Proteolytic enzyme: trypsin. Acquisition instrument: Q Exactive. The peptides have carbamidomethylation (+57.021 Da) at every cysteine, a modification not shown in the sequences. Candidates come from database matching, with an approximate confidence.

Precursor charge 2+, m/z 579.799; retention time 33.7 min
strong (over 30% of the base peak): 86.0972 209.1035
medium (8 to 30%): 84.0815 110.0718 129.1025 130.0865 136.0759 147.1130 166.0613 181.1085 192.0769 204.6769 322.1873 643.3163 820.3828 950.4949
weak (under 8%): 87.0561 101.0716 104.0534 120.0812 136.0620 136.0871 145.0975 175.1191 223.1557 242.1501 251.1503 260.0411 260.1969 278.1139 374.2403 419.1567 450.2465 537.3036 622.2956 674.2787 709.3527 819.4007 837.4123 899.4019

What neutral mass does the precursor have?
M = (m/z − 1.00728) × 2 = 1157.583 Da.

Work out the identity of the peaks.
84.0815 → K-17 immonium
86.0972 → L/I immonium
87.0561 → N immonium
101.0716 → Q immonium
110.0718 → H immonium
129.1025 → y1-18
130.0865 → y1-17
136.0759 → Y immonium
147.1130 → y1
181.1085 → a2
209.1035 → b2
223.1557 → internal HI-28
242.1501 → internal IQ
251.1503 → internal HI
260.1969 → y2
278.1139 → internal YN
322.1873 → b3
374.2403 → y3
450.2465 → b4
537.3036 → y4
622.2956 → b6
709.3527 → y6
819.4007 → y7-18
820.3828 → y7-17
837.4123 → y7
899.4019 → b8
950.4949 → y8

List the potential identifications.
* AHIQGDYNIK	secure

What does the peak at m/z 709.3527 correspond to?
m/z 709.3527: y6, the last 6 residues (GDYNIK), charge 1+.

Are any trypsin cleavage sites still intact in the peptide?
It has none.